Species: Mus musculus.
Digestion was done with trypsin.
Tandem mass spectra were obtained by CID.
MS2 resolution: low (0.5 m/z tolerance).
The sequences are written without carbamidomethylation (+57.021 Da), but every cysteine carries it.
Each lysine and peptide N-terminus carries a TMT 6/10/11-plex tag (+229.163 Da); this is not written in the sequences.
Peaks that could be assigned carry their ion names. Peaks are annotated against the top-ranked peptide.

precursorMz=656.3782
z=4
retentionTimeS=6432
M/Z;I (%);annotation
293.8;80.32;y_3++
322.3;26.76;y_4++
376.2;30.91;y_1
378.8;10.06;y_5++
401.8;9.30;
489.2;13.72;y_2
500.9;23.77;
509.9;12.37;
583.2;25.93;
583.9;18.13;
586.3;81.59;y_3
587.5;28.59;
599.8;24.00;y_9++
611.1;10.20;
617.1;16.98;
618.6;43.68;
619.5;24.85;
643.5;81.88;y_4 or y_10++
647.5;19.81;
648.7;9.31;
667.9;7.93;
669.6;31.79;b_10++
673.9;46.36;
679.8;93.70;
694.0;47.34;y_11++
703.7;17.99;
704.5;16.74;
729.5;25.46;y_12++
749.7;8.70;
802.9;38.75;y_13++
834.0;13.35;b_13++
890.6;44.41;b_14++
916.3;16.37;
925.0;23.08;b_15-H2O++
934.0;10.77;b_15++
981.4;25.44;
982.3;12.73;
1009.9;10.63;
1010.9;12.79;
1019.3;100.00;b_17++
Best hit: FLAQLSEFATSNQISLGPLK
Confidence in the match: probable
Theoretical neutral mass: 2621.4834 Da
Mass error: +0.1 ppm
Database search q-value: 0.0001
Protein: COMM domain-containing protein 7 (Commd7, Q8BG94)
Species: Mus musculus
Order not fixed by the main ion series: F1-E7, N12-Q13